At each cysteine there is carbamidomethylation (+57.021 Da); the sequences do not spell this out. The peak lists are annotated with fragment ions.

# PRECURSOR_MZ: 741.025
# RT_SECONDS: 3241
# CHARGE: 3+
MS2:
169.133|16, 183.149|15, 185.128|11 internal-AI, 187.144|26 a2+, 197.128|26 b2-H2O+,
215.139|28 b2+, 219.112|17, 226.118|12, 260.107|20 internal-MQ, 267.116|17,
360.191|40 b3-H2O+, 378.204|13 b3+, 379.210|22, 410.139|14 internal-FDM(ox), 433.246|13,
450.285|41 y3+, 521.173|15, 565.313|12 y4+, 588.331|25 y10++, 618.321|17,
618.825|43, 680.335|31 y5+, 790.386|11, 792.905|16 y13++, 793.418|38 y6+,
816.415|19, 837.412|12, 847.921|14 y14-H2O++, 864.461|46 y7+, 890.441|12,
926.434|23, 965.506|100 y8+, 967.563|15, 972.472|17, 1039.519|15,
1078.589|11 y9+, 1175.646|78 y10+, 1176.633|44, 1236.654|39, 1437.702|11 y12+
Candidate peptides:
1) LTYMQFDM(ox)PLTAIDDFRK (prob. 85%)
Formula: C100H153N23O30S2
Monoisotopic mass: 2220.0595 Da
Bonds covered: 12 of 17
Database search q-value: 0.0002
From protein: GroES-like protein (ANACAC_00867, B0MBE0)
Residues: 375-392
Taxon: Anaerostipes caccae
Neutral mass: 2220.053 Da
Order taken from the database: L1-T2, M4-Q5, D7-M8, F16-K18

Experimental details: Species in the dataset: Anaerostipes caccae and Pseudoramibacter alactolyticus. Conditions of this sample: material: cells; time: mid-exponential phase. Peptides were generated by digestion with trypsin. Mass spectrometer Q Exactive, fragmentation HCD.